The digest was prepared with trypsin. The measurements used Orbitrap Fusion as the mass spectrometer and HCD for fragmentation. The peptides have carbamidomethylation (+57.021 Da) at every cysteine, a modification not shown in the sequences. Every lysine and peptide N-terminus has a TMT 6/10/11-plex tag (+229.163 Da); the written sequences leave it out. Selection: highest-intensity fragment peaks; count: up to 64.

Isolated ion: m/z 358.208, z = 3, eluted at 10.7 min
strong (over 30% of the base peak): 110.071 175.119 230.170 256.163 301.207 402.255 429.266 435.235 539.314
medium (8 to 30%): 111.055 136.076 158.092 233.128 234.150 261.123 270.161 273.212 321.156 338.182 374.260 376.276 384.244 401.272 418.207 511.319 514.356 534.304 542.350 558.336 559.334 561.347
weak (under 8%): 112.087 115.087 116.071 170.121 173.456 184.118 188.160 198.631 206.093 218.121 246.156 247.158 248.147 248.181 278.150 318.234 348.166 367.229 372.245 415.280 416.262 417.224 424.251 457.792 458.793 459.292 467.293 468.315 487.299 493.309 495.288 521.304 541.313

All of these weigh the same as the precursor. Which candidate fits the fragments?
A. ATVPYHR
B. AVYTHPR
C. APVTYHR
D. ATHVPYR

Result: D, ATHVPYR. Matched b and y ion counts: 3 for A, 2 for B, 3 for C and 9 for D.

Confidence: 99%
Annotation:
  435.235 y3
  402.255 b2
  110.071 imm H
  175.119 y1
  539.314 b3
  301.207 b1
  230.170 whole tag
  511.319 a3
  233.128 internal PY-CO
  384.244 b2-H2O
  374.260 a2
  338.182 y2
  418.207 y3-NH3
  321.156 y2-NH3
  158.092 y1-NH3
  534.304 y4
  273.212 a1
  270.161 b3++
  136.076 imm Y
  261.123 internal PY
  218.121 y3++
  521.304 b3-H2O
  417.224 y3-H2O
  112.087 imm R-NH3